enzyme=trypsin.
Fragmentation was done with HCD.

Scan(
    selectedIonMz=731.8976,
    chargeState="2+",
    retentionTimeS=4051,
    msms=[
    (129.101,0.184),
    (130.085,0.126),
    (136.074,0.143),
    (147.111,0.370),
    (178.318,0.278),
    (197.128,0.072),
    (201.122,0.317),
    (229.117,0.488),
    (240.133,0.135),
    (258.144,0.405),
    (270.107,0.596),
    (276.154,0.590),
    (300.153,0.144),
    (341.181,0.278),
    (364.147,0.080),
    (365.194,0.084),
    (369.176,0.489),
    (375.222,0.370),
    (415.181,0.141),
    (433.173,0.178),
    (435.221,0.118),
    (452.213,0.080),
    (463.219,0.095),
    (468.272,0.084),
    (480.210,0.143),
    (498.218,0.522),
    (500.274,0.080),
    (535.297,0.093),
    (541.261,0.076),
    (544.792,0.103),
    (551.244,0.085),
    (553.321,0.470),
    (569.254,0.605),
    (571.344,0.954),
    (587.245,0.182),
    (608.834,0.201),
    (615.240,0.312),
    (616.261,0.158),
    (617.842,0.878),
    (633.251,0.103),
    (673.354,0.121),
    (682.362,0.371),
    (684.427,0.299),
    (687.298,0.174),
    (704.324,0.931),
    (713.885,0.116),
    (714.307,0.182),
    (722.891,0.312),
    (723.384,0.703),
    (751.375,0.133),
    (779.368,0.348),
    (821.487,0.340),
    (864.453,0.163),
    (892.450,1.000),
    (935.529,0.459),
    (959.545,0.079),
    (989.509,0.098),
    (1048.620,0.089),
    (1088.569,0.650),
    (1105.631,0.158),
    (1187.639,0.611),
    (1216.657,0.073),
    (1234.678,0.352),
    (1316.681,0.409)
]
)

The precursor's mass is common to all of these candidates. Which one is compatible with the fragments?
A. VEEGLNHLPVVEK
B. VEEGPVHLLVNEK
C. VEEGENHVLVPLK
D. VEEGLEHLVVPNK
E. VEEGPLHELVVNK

Best fit: A

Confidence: near certain, 99%
Marked peaks: 129.10: y1-H2O, 130.09: y1-NH3, 147.11: y1, 197.13: int. PV, 201.12: a2, 229.12: b2, 258.14: y2-H2O, 276.15: y2, 300.15: int. EGL, 365.19: int. LNH, 375.22: y3, 415.18: b4, 468.27: y8 2+, 544.79: b10 2+, 553.32: y10 2+, 571.34: y5, 608.83: y11-H2O 2+, 617.84: y11 2+, 673.35: y12-H2O 2+, 682.36: y12 2+, 684.43: y6, 722.89: parent-H2O 2+, 723.38: parent-NH3 2+, 751.38: a7, 779.37: b7, 821.49: y7, 864.45: a8, 892.45: b8, 935.53: y8, 989.51: b9, 1048.62: y9, 1088.57: b10, 1105.63: y10, 1187.64: b11, 1216.66: y11-H2O, 1234.68: y11, 1316.68: b12